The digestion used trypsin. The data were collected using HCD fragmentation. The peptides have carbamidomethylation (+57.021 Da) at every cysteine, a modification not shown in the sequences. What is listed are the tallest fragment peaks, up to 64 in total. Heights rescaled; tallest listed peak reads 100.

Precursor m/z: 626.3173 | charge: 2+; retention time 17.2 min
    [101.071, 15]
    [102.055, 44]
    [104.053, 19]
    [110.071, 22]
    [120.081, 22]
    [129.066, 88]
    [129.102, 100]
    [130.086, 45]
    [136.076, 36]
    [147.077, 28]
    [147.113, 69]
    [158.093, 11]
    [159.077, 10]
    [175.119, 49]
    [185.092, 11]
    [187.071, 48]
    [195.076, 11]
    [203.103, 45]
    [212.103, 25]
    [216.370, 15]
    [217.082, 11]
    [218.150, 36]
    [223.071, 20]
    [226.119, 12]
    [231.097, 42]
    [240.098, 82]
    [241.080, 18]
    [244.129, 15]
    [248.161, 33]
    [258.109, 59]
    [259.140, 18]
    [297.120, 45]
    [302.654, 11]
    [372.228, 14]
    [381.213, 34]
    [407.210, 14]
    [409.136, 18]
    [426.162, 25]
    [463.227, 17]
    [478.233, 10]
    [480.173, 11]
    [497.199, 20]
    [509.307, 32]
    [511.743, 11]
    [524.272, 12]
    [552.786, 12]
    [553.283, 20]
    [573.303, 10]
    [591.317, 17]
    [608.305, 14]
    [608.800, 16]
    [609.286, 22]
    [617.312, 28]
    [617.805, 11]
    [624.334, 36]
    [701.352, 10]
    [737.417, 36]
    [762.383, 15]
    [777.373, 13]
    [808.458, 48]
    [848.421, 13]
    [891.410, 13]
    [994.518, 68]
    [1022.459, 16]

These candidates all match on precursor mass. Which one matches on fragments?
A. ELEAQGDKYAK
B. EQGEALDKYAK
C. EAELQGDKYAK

B

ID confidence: secure
Annotated peaks: {"y1": 147.113, "y2": 218.150, "y3": 381.213, "y4": 509.307, "y5": 624.334, "y6": 737.417, "y7": 808.458, "y9": 994.518, "b2": 258.109, "y1-H2O": 129.102, "y1-NH3": 130.086, "y10-H2O^2": 552.786, "y10-NH3^2": 553.283, "b2-H2O": 240.098, "b2-NH3": 241.080, "b3-H2O": 297.120, "b4-H2O": 426.162, "b5-H2O": 497.199, "a1": 102.055, "precursor-H2O^2": 617.312, "precursor-NH3^2": 617.805, "internal GE-CO": 159.077, "internal GE": 187.071, "internal DK": 244.129, "internal DKYA": 478.233, "imm(Q)": 101.071, "imm(Y)": 136.076}